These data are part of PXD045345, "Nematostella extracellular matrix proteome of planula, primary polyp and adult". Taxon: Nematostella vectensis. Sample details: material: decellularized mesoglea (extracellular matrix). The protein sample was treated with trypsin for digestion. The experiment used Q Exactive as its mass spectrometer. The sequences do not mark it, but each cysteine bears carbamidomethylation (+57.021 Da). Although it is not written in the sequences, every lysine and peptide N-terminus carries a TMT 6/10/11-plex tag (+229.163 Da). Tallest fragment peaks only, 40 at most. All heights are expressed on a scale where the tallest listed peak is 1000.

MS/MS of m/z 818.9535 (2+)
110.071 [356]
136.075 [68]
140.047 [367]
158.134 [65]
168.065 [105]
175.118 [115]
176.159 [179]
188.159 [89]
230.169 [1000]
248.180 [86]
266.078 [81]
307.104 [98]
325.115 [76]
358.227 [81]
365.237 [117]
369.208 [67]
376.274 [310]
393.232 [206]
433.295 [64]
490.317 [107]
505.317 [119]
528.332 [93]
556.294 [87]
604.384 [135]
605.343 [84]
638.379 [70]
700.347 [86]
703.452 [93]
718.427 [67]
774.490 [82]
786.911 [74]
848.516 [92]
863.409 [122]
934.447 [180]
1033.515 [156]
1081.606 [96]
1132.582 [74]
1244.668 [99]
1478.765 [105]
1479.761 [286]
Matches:
* YYSGYAVVEK - 99%
Modified residues: only the fixed ones; Molecular formula: C72[13C]8H119N13[15N]2O21; Share of listed intensity explained: 52%; Backbone bonds with an ion: 8 of 9; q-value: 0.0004; Protein: NADH dehydrogenase [ubiquinone] 1 alpha subcomplex assembly factor 4 (NEMVEDRAFT_v1g213327, A7SJR3); Precursor neutral mass: 1635.892 Da; Order taken from the database: S3-G4
Identified fragments:
110.071 [356] <n/a>
136.075 [68] <imm(Y)>
140.047 [367] <n/a>
158.134 [65] <n/a>
168.065 [105] <n/a>
175.118 [115] <n/a>
176.159 [179] <n/a>
188.159 [89] <n/a>
230.169 [1000] <intact tag>
248.180 [86] <n/a>
266.078 [81] <n/a>
307.104 [98] <n/a>
325.115 [76] <n/a>
358.227 [81] <n/a>
365.237 [117] <a1>
369.208 [67] <n/a>
376.274 [310] <y1>
393.232 [206] <b1>
433.295 [64] <n/a>
490.317 [107] <n/a>
505.317 [119] <y2>
528.332 [93] <n/a>
556.294 [87] <b2>
604.384 [135] <y3>
605.343 [84] <n/a>
638.379 [70] <n/a>
700.347 [86] <b4>
703.452 [93] <y4>
718.427 [67] <n/a>
774.490 [82] <y5>
786.911 [74] <n/a>
848.516 [92] <n/a>
863.409 [122] <b5>
934.447 [180] <b6>
1033.515 [156] <b7>
1081.606 [96] <y8>
1132.582 [74] <b8>
1244.668 [99] <y9>
1478.765 [105] <n/a>
1479.761 [286] <n/a>